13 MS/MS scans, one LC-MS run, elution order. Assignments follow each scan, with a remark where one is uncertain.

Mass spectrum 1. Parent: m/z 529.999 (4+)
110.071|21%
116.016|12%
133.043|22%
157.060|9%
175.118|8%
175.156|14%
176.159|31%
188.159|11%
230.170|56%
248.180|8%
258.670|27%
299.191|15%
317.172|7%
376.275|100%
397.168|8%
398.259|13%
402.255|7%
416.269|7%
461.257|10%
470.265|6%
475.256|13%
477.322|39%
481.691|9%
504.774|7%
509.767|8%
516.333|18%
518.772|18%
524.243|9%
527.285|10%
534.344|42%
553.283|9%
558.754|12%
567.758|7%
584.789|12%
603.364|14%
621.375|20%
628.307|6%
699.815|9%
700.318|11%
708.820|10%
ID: (+229.16)-S(+79.97)VHREESC(+57.02)SDSGTK(+229.16), probability 99%
Modified residues: a TMT 6/10/11-plex tag on the N-terminus, phosphorylation on S1, carbamidomethylation on C8 and a TMT 6/10/11-plex tag on K14
Calculated mass: 2115.9662 Da
Organism: Homo sapiens
Matched peaks:
110.071|21% = imm H
116.016|12% = ?
133.043|22% = imm C(cam)
157.060|9% = ?
175.118|8% = ?
175.156|14% = ?
176.159|31% = ?
188.159|11% = ?
230.170|56% = whole tag
248.180|8% = ?
258.670|27% = y3-H2O^2+
299.191|15% = ?
317.172|7% = ?
376.275|100% = y1
397.168|8% = b1
398.259|13% = b2-H3PO4
402.255|7% = ?
416.269|7% = ?
461.257|10% = ?
470.265|6% = ?
475.256|13% = b6-H3PO4^2+
477.322|39% = y2
481.691|9% = ?
504.774|7% = ?
509.767|8% = ?
516.333|18% = y3-H2O
518.772|18% = b7-H3PO4^2+
524.243|9% = b6^2+
527.285|10% = ?
534.344|42% = y3
553.283|9% = ?
558.754|12% = b7-H2O^2+
567.758|7% = b7^2+
584.789|12% = ?
603.364|14% = y4-H2O
621.375|20% = y4
628.307|6% = ?
699.815|9% = b10-H3PO4^2+
700.318|11% = b10-H3PO4^2+ isotope
708.820|10% = ?

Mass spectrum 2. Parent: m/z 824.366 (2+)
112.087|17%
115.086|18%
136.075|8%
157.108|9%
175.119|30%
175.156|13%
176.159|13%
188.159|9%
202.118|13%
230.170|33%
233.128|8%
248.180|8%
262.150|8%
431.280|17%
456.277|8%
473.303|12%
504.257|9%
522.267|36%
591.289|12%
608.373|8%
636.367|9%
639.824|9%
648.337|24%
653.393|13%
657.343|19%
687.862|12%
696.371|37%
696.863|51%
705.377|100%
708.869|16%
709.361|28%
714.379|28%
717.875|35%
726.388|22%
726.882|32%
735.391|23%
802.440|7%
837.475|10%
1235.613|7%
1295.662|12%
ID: (+229.16)-SRYS(+79.97)RS(+79.97)PYSR, probability 98%
Modified residues: a TMT 6/10/11-plex tag on the N-terminus, phosphorylation on S4 and phosphorylation on S6
Calculated mass: 1646.7170 Da
Organism: Homo sapiens
Matched peaks:
112.087|17% = imm R-NH3
115.086|18% = ?
136.075|8% = imm Y
157.108|9% = y1-H2O
175.119|30% = y1
175.156|13% = ?
176.159|13% = ?
188.159|9% = ?
202.118|13% = ?
230.170|33% = whole tag
233.128|8% = ?
248.180|8% = ?
262.150|8% = y2
431.280|17% = ?
456.277|8% = b2-NH3
473.303|12% = b2
504.257|9% = y4-H2O
522.267|36% = y4
591.289|12% = y5-H3PO4
608.373|8% = a3
636.367|9% = b3
639.824|9% = ?
648.337|24% = ?
653.393|13% = ?
657.343|19% = ?
687.862|12% = ?
696.371|37% = ?
696.863|51% = ?
705.377|100% = ?
708.869|16% = ?
709.361|28% = ?
714.379|28% = ?
717.875|35% = ?
726.388|22% = ?
726.882|32% = ?
735.391|23% = ?
802.440|7% = ?
837.475|10% = ?
1235.613|7% = ?
1295.662|12% = ?

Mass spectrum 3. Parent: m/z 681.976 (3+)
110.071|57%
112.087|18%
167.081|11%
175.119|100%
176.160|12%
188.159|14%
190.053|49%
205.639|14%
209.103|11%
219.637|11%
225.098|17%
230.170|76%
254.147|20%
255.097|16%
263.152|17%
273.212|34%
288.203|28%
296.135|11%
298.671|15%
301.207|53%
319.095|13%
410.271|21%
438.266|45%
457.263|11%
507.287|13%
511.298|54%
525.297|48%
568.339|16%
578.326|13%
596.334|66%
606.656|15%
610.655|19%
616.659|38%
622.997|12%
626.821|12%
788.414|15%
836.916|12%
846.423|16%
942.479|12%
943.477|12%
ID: (+229.16)-AHSAPS(+79.97)SGTSSRPGS(+79.97)IR, probability 20%; alternatively (+229.16)-AHSAPSS(+79.97)GTSSRPGS(+79.97)IR, probability 20%; alternatively (+229.16)-AHSAPSSGTSS(+79.97)RPGS(+79.97)IR, probability 15%; alternatively (+229.16)-AHSAPSSGTS(+79.97)SRPGS(+79.97)IR, probability 15%; alternatively something unlisted, probability 30%
Matched peaks under the best match:
110.071|57% = imm H
112.087|18% = imm R-NH3
167.081|11% = ?
175.119|100% = y1
176.160|12% = ?
188.159|14% = ?
190.053|49% = ?
205.639|14% = ?
209.103|11% = ?
219.637|11% = b2^2+
225.098|17% = int HS
230.170|76% = whole tag
254.147|20% = b3-H2O^2+
255.097|16% = ?
263.152|17% = b3^2+
273.212|34% = a1
288.203|28% = y2
296.135|11% = y5-H2O^2+
298.671|15% = b4^2+
301.207|53% = b1
319.095|13% = ?
410.271|21% = a2
438.266|45% = b2
457.263|11% = ?
507.287|13% = b3-H2O
511.298|54% = y5-H3PO4
525.297|48% = b3
568.339|16% = a4
578.326|13% = b4-H2O
596.334|66% = b4
606.656|15% = ?
610.655|19% = ?
616.659|38% = ?
622.997|12% = ?
626.821|12% = ?
788.414|15% = ?
836.916|12% = ?
846.423|16% = ?
942.479|12% = ?
943.477|12% = ?

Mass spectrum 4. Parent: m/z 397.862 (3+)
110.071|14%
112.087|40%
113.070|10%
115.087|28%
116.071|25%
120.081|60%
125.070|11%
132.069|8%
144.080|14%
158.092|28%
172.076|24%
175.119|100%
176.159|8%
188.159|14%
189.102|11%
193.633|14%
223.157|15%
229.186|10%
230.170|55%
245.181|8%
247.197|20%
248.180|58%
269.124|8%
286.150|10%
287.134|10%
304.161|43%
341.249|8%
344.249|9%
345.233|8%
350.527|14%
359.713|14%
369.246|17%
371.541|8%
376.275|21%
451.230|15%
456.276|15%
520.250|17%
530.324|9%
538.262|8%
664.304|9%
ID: (+229.16)-RST(+79.97)SFER, probability 50%; alternatively (+229.16)-RSTS(+79.97)FER, probability 25%; alternatively (+229.16)-RS(+79.97)TSFER, probability 20%
Organism: Homo sapiens
Matched peaks under the best match:
110.071|14% = ?
112.087|40% = imm R-NH3
113.070|10% = ?
115.087|28% = ?
116.071|25% = ?
120.081|60% = imm F
125.070|11% = ?
132.069|8% = ?
144.080|14% = ?
158.092|28% = y1-NH3
172.076|24% = ?
175.119|100% = y1
176.159|8% = ?
188.159|14% = ?
189.102|11% = ?
193.633|14% = ?
223.157|15% = ?
229.186|10% = ?
230.170|55% = whole tag
245.181|8% = ?
247.197|20% = ?
248.180|58% = ?
269.124|8% = ?
286.150|10% = y2-H2O
287.134|10% = y2-NH3
304.161|43% = y2
341.249|8% = ?
344.249|9% = ?
345.233|8% = ?
350.527|14% = ?
359.713|14% = ?
369.246|17% = ?
371.541|8% = ?
376.275|21% = ?
451.230|15% = y3
456.276|15% = b2-NH3
520.250|17% = y4-H2O
530.324|9% = ?
538.262|8% = y4
664.304|9% = ?

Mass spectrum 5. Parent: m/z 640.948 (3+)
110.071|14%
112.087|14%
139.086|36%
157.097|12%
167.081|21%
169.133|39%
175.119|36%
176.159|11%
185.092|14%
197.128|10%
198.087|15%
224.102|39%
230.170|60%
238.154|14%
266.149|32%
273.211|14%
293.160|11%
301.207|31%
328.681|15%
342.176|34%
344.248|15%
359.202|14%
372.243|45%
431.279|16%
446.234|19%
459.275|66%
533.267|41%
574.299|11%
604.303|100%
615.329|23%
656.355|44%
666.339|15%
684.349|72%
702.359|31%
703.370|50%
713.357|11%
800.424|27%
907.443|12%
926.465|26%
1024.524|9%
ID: (+229.16)-AASSSS(+79.97)PGS(+79.97)PVASSPSR, probability 55%; alternatively (+229.16)-AASSS(+79.97)SPGS(+79.97)PVASSPSR, probability 25%; alternatively (+229.16)-AASS(+79.97)SSPGS(+79.97)PVASSPSR, probability 20%
Organism: Homo sapiens
Matched peaks under the best match:
110.071|14% = ?
112.087|14% = imm R-NH3
139.086|36% = ?
157.097|12% = int SP-CO
167.081|21% = int SP-H2O
169.133|39% = int PV-CO
175.119|36% = y1
176.159|11% = ?
185.092|14% = int SP
197.128|10% = int PV
198.087|15% = ?
224.102|39% = ?
230.170|60% = whole tag
238.154|14% = ?
266.149|32% = ?
273.211|14% = a1
293.160|11% = ?
301.207|31% = b1
328.681|15% = ?
342.176|34% = y3-NH3
344.248|15% = a2
359.202|14% = y3
372.243|45% = b2
431.279|16% = a3
446.234|19% = y4
459.275|66% = b3
533.267|41% = y5
574.299|11% = ?
604.303|100% = y6
615.329|23% = b5-H2O
656.355|44% = ?
666.339|15% = ?
684.349|72% = ?
702.359|31% = b6-H3PO4
703.370|50% = y7
713.357|11% = ?
800.424|27% = y8
907.443|12% = ?
926.465|26% = y10-H3PO4
1024.524|9% = ?

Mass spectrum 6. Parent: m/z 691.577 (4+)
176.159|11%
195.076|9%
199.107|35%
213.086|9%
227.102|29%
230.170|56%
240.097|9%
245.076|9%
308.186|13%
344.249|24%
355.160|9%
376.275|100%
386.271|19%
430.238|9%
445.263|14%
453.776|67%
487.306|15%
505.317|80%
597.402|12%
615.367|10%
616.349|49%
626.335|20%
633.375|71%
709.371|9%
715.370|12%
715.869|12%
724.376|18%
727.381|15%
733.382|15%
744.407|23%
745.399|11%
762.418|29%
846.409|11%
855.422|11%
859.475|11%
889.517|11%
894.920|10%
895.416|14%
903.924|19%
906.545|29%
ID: (+229.16)-RPRPST(+79.97)PAEEDEDDPEQEK(+229.16), probability 80%; alternatively (+229.16)-RPRPS(+79.97)TPAEEDEDDPEQEK(+229.16), probability 20%
Organism: Homo sapiens
Matched peaks under the best match:
176.159|11% = ?
195.076|9% = ?
199.107|35% = int PE-CO
213.086|9% = int DP
227.102|29% = int PE
230.170|56% = whole tag
240.097|9% = ?
245.076|9% = int ED
308.186|13% = y3-H2O^2+
344.249|24% = ?
355.160|9% = int PEQ
376.275|100% = y1
386.271|19% = b1
430.238|9% = y5^2+
445.263|14% = ?
453.776|67% = b6-H3PO4^2+
487.306|15% = y2-H2O
505.317|80% = y2
597.402|12% = ?
615.367|10% = y3-H2O
616.349|49% = y3-NH3
626.335|20% = ?
633.375|71% = y3
709.371|9% = ?
715.370|12% = ?
715.869|12% = ?
724.376|18% = b11-H3PO4^2+
727.381|15% = ?
733.382|15% = ?
744.407|23% = y4-H2O
745.399|11% = ?
762.418|29% = y4
846.409|11% = b13-H3PO4^2+
855.422|11% = ?
859.475|11% = y5
889.517|11% = ?
894.920|10% = ?
895.416|14% = ?
903.924|19% = b14-H3PO4^2+
906.545|29% = b6-H3PO4

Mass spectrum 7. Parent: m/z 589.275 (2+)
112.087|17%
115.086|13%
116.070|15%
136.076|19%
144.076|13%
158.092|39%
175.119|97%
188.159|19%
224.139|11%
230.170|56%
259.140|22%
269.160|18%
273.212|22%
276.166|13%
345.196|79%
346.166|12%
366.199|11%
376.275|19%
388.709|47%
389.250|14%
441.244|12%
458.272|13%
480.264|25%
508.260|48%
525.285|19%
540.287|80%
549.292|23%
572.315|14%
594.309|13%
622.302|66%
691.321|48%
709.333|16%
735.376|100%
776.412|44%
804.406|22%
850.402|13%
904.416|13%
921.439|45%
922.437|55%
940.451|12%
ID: (+229.16)-DYNS(+79.97)LTR, probability 99%
Modified residues: a TMT 6/10/11-plex tag on the N-terminus and phosphorylation on S4
Calculated mass: 1176.5379 Da
Organism: Homo sapiens
Matched peaks:
112.087|17% = imm R-NH3
115.086|13% = ?
116.070|15% = ?
136.076|19% = imm Y
144.076|13% = ?
158.092|39% = y1-NH3
175.119|97% = y1
188.159|19% = ?
224.139|11% = ?
230.170|56% = whole tag
259.140|22% = y2-NH3
269.160|18% = ?
273.212|22% = ?
276.166|13% = y2
345.196|79% = b1
346.166|12% = ?
366.199|11% = ?
376.275|19% = ?
388.709|47% = ?
389.250|14% = y3
441.244|12% = ?
458.272|13% = y4-H3PO4
480.264|25% = a2
508.260|48% = b2
525.285|19% = ?
540.287|80% = parent-H3PO4^2+
549.292|23% = ?
572.315|14% = y5-H3PO4
594.309|13% = a3
622.302|66% = b3
691.321|48% = b4-H3PO4
709.333|16% = ?
735.376|100% = y6-H3PO4
776.412|44% = ?
804.406|22% = b5-H3PO4
850.402|13% = ?
904.416|13% = ?
921.439|45% = ?
922.437|55% = ?
940.451|12% = ?

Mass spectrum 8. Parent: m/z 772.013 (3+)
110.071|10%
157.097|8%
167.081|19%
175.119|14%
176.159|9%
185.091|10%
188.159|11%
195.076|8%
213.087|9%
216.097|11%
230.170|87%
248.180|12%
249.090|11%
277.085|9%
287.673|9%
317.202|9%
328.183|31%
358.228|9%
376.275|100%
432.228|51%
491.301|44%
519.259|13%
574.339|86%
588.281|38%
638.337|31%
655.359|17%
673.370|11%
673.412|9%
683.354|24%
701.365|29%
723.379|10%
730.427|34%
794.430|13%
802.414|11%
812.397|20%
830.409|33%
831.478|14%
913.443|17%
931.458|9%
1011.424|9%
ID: (+229.16)-SDSS(+79.97)LETM(+15.99)ENTGVM(+15.99)DK(+229.16), probability 98%
Modified residues: a TMT 6/10/11-plex tag on the N-terminus, phosphorylation on S4, oxidation on M8, oxidation on M14 and a TMT 6/10/11-plex tag on K16
Calculated mass: 2313.0159 Da
Organism: Homo sapiens
Matched peaks:
110.071|10% = ?
157.097|8% = int GV
167.081|19% = ?
175.119|14% = ?
176.159|9% = ?
185.091|10% = ?
188.159|11% = ?
195.076|8% = ?
213.087|9% = ?
216.097|11% = int NT
230.170|87% = whole tag
248.180|12% = ?
249.090|11% = int TM(+15.99)
277.085|9% = int M(+15.99)E
287.673|9% = ?
317.202|9% = b1
328.183|31% = ?
358.228|9% = ?
376.275|100% = y1
432.228|51% = b2
491.301|44% = y2
519.259|13% = b3
574.339|86% = y3-CH4SO
588.281|38% = b4-H3PO4
638.337|31% = y3
655.359|17% = ?
673.370|11% = ?
673.412|9% = y4-CH4SO
683.354|24% = ?
701.365|29% = b5-H3PO4
723.379|10% = ?
730.427|34% = y5-CH4SO
794.430|13% = y5
802.414|11% = ?
812.397|20% = ?
830.409|33% = b6-H3PO4
831.478|14% = y6-CH4SO
913.443|17% = ?
931.458|9% = b7-H3PO4
1011.424|9% = b7-H2O

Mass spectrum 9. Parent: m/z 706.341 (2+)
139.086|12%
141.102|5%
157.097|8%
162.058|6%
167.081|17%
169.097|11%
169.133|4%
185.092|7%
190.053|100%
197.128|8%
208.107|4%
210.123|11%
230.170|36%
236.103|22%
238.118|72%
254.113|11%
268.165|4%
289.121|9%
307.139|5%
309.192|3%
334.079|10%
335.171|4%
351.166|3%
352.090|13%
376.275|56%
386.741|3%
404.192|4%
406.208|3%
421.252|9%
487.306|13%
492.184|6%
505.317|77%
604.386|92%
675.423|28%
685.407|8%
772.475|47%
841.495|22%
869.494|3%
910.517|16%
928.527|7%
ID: (+42.01)-M(+15.99)VPSS(+79.97)PAVEK(+229.16), probability 98%
Modified residues: acetylation on the N-terminus, oxidation on M1, phosphorylation on S5 and a TMT 6/10/11-plex tag on K10
Calculated mass: 1410.6669 Da
Organism: Homo sapiens
Matched peaks:
139.086|12% = ?
141.102|5% = int PA-CO
157.097|8% = int PS-CO
162.058|6% = a1
167.081|17% = int PS-H2O
169.097|11% = int PA
169.133|4% = int VP-CO
185.092|7% = int PS
190.053|100% = b1
197.128|8% = int VP
208.107|4% = ?
210.123|11% = ?
230.170|36% = whole tag
236.103|22% = ?
238.118|72% = ?
254.113|11% = ?
268.165|4% = int PAV
289.121|9% = b2
307.139|5% = ?
309.192|3% = ?
334.079|10% = int PSS(+79.97)-H2O
335.171|4% = ?
351.166|3% = ?
352.090|13% = int PSS(+79.97)
376.275|56% = y1
386.741|3% = y5^2+
404.192|4% = ?
406.208|3% = ?
421.252|9% = y6-H3PO4^2+
487.306|13% = y2-H2O
492.184|6% = ?
505.317|77% = y2
604.386|92% = y3
675.423|28% = y4
685.407|8% = ?
772.475|47% = y5
841.495|22% = y6-H3PO4
869.494|3% = ?
910.517|16% = ?
928.527|7% = y7-H3PO4

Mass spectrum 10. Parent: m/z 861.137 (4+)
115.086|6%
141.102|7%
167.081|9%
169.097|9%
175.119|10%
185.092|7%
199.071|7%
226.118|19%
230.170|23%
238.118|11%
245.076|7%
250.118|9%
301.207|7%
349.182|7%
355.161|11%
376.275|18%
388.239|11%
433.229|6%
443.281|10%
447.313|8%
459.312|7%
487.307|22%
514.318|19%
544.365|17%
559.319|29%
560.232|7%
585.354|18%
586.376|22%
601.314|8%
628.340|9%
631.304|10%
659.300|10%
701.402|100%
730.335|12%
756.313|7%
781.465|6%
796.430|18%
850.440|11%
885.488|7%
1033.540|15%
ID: (+229.16)-ASVVDPSTESSPAPQEGSEQPAS(+79.97)PAS(+79.97)PLSSR, probability 40%; alternatively (+229.16)-ASVVDPSTESS(+79.97)PAPQEGSEQPASPAS(+79.97)PLSSR, probability 30%; alternatively (+229.16)-ASVVDPST(+79.97)ESSPAPQEGSEQPASPAS(+79.97)PLSSR, probability 5%; alternatively (+229.16)-ASVVDPSTES(+79.97)SPAPQEGSEQPASPAS(+79.97)PLSSR, probability 5%; alternatively something unlisted, probability 20%
Organism: Homo sapiens
Matched peaks under the best match:
115.086|6% = ?
141.102|7% = int PA-CO
167.081|9% = int PS-H2O
169.097|9% = int PA
175.119|10% = y1
185.092|7% = int PS
199.071|7% = ?
226.118|19% = int PQ
230.170|23% = whole tag
238.118|11% = ?
245.076|7% = ?
250.118|9% = ?
301.207|7% = b1
349.182|7% = y3
355.161|11% = int PQE
376.275|18% = ?
388.239|11% = b2
433.229|6% = ?
443.281|10% = ?
447.313|8% = ?
459.312|7% = a3
487.307|22% = b3
514.318|19% = ?
544.365|17% = ?
559.319|29% = y5
560.232|7% = ?
585.354|18% = ?
586.376|22% = b4
601.314|8% = ?
628.340|9% = y6-H3PO4
631.304|10% = ?
659.300|10% = ?
701.402|100% = b5
730.335|12% = ?
756.313|7% = ?
781.465|6% = ?
796.430|18% = y8-H3PO4
850.440|11% = ?
885.488|7% = b7
1033.540|15% = ?

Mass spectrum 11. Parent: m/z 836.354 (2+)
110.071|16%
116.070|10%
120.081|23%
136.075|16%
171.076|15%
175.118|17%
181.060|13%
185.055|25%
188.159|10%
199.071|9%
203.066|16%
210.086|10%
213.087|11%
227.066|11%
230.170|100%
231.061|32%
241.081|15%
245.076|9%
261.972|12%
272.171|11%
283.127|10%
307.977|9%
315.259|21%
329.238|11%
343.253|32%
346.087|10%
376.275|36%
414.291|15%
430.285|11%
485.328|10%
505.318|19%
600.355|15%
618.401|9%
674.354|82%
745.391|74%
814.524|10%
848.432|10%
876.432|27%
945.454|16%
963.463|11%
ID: (+229.16)-ISEDAMSTASS(+79.97)TY, probability 35%; alternatively (+229.16)-ISEDAMSTAS(+79.97)STY, probability 30%; alternatively (+229.16)-ISEDAMSTASSTY(+79.97), probability 20%; alternatively (+229.16)-ISEDAMST(+79.97)ASSTY, probability 10%
Organism: Homo sapiens
Matched peaks under the best match:
110.071|16% = ?
116.070|10% = ?
120.081|23% = ?
136.075|16% = imm Y
171.076|15% = ?
175.118|17% = ?
181.060|13% = ?
185.055|25% = ?
188.159|10% = ?
199.071|9% = ?
203.066|16% = ?
210.086|10% = ?
213.087|11% = ?
227.066|11% = ?
230.170|100% = whole tag
231.061|32% = ?
241.081|15% = ?
245.076|9% = ?
261.972|12% = ?
272.171|11% = ?
283.127|10% = y2
307.977|9% = ?
315.259|21% = a1
329.238|11% = ?
343.253|32% = b1
346.087|10% = ?
376.275|36% = ?
414.291|15% = ?
430.285|11% = b2
485.328|10% = ?
505.318|19% = ?
600.355|15% = ?
618.401|9% = ?
674.354|82% = b4
745.391|74% = b5
814.524|10% = ?
848.432|10% = a6
876.432|27% = b6
945.454|16% = b7-H2O
963.463|11% = b7

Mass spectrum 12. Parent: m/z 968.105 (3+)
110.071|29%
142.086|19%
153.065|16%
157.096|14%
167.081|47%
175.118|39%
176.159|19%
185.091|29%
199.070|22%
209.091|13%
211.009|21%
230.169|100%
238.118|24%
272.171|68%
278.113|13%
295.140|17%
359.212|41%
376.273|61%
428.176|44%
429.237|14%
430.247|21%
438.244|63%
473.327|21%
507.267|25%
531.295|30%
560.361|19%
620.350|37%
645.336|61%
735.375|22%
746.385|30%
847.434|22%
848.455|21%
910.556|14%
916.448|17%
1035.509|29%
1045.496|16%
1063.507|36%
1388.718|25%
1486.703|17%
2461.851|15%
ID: (+229.16)-EATNTTSEPSAPSQDLLDLS(+79.97)PS(+79.97)PR, probability 85%; alternatively something unlisted, probability 15%
Modified residues: a TMT 6/10/11-plex tag on the N-terminus, phosphorylation on S20 and phosphorylation on S22
Calculated mass: 2901.2885 Da
Organism: Homo sapiens
Matched peaks:
110.071|29% = ?
142.086|19% = ?
153.065|16% = ?
157.096|14% = ?
167.081|47% = ?
175.118|39% = y1
176.159|19% = ?
185.091|29% = ?
199.070|22% = ?
209.091|13% = ?
211.009|21% = ?
230.169|100% = whole tag
238.118|24% = ?
272.171|68% = y2
278.113|13% = ?
295.140|17% = ?
359.212|41% = b1
376.273|61% = ?
428.176|44% = int PSQD
429.237|14% = ?
430.247|21% = b2
438.244|63% = y4-H3PO4
473.327|21% = ?
507.267|25% = ?
531.295|30% = b3
560.361|19% = ?
620.350|37% = ?
645.336|61% = b4
735.375|22% = ?
746.385|30% = b5
847.434|22% = b6
848.455|21% = ?
910.556|14% = ?
916.448|17% = b7-H2O
1035.509|29% = a8
1045.496|16% = b8-H2O
1063.507|36% = b8
1388.718|25% = ?
1486.703|17% = y13-H3PO4
2461.851|15% = ?

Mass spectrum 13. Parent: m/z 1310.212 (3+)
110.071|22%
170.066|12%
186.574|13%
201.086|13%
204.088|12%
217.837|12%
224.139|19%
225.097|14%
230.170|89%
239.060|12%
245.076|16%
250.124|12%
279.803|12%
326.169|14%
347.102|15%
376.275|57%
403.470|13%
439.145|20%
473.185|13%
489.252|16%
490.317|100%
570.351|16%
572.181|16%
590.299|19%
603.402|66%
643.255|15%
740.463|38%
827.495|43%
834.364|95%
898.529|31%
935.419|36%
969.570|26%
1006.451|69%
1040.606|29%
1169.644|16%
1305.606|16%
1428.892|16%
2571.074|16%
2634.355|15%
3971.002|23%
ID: (+229.16)-DGSTEDTASS(+79.97)LC(+57.02)GEEDT(+79.97)EDEELEAAASHLNK(+229.16), probability 45%; alternatively (+229.16)-DGSTEDTAS(+79.97)S(+79.97)LC(+57.02)GEEDTEDEELEAAASHLNK(+229.16), probability 25%; alternatively (+229.16)-DGSTEDTAS(+79.97)SLC(+57.02)GEEDT(+79.97)EDEELEAAASHLNK(+229.16), probability 15%
Organism: Homo sapiens
Matched peaks under the best match:
110.071|22% = imm H
170.066|12% = ?
186.574|13% = ?
201.086|13% = int EA
204.088|12% = ?
217.837|12% = ?
224.139|19% = ?
225.097|14% = int SH
230.170|89% = whole tag
239.060|12% = ?
245.076|16% = int ED
250.124|12% = ?
279.803|12% = ?
326.169|14% = ?
347.102|15% = int C(+57.02)GE
376.275|57% = y1
403.470|13% = ?
439.145|20% = ?
473.185|13% = ?
489.252|16% = b3
490.317|100% = y2
570.351|16% = ?
572.181|16% = ?
590.299|19% = b4
603.402|66% = y3
643.255|15% = ?
740.463|38% = y4
827.495|43% = y5
834.364|95% = b6
898.529|31% = y6
935.419|36% = b7
969.570|26% = y7
1006.451|69% = b8
1040.606|29% = y8
1169.644|16% = y9
1305.606|16% = ?
1428.892|16% = ?
2571.074|16% = ?
2634.355|15% = ?
3971.002|23% = ?

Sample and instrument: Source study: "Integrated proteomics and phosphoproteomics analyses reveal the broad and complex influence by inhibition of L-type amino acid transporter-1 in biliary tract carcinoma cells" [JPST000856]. The material is from Homo sapiens. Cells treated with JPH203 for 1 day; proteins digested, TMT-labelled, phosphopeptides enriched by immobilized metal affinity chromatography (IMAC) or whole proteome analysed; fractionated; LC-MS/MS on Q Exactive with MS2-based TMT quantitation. The protein sample was treated with trypsin for digestion. Measurements were performed with Q Exactive as the instrument.